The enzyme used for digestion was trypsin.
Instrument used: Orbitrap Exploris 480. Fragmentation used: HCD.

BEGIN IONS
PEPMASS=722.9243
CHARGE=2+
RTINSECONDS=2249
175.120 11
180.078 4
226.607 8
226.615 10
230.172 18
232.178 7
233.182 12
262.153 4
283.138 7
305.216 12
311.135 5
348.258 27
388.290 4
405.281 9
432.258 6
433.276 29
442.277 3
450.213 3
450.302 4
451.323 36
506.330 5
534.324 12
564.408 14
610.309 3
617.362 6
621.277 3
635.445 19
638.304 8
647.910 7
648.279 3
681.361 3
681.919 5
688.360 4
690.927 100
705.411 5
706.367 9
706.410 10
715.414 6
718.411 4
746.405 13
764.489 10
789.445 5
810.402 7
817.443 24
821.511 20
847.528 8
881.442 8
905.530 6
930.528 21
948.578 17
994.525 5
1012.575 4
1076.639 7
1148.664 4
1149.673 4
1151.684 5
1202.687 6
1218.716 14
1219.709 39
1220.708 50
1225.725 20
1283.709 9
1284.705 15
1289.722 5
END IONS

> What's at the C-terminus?
Lysine, written K.

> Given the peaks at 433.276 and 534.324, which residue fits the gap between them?
They sit 101.048 apart, and that matches threonine (T) (residue mass 101.048).

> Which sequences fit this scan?
(tmtpro)-QTM(ox)EALK(tmtpro)
Match confidence: 99%

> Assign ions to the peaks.
690.927  precursor-CH4SO^2
451.323  y1
433.276  b1
817.443  b5-CH4SO
930.528  b6-CH4SO
635.445  y3
948.578  y6-CH4SO
564.408  y2
746.405  b4-CH4SO
534.324  b2
305.216  cleaved tag
764.489  y4
405.281  a1
881.442  b5
847.528  y5-CH4SO
810.402  b4
617.362  b3-CH4SO
994.525  b6
506.330  a2
1012.575  y6
681.361  b3